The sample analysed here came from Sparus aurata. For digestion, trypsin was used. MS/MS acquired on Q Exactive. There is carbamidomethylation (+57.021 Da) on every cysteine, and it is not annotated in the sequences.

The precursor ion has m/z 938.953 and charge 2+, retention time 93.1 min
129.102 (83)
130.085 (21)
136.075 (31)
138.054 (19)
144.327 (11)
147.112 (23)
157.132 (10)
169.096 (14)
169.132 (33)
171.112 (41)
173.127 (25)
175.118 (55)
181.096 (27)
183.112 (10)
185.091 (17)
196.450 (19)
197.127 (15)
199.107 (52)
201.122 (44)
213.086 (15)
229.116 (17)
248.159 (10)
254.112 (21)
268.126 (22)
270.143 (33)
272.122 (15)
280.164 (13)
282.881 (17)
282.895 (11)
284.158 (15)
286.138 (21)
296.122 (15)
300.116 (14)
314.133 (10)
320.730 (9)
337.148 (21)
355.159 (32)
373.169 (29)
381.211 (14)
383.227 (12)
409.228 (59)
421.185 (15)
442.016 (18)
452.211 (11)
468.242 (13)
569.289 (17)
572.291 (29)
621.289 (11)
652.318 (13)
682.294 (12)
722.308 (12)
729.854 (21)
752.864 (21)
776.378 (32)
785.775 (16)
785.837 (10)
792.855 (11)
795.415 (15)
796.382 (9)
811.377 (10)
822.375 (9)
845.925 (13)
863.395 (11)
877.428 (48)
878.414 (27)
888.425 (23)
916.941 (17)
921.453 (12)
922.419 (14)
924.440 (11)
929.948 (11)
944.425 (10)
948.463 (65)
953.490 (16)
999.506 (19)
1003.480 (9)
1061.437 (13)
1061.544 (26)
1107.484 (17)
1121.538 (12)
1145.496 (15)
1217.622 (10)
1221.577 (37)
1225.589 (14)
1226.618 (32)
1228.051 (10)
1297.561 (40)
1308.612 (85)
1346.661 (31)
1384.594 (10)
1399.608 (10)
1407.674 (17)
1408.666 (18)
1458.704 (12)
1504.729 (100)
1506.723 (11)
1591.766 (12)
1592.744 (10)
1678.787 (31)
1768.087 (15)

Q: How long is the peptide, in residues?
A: Length: 17 residues.

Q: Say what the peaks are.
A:
ion	m/z
y_1	175.118
y_3	409.228
y_4	572.291
y_6	776.378
y_7	877.428
y_8	948.463
y_9	1061.544
y_10	1221.577
y_11	1308.612
y_12	1407.674
y_13	1504.729
y_13(2+)	752.864
y_14	1591.766
y_14(2+)	796.382
y_15	1678.787
y_16(2+)	888.425
b_2	199.107
b_3	286.138
b_4	373.169
b_6	569.289
b_2-H2O	181.096
b_3-H2O	268.126
b_4-H2O	355.159
b_5-H2O	452.211
a_2	171.112
precursor-H2O(2+)	929.948
int(PV-CO)	169.132
int(PS)	185.091
int(PV)	197.127
int(PSS-H2O)	254.112
int(PSS)	272.122
int(SPV)	284.158
int(PSSPV)	468.242
immonium Y	136.075
y_12 iso1	1408.666

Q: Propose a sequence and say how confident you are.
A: TPSSPVSCLATGFYPHR [0.99]

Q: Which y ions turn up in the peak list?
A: y1, y3, y4, y6, y7, y8, y9, y10, y11, y12, y13, y14, y15 and y16.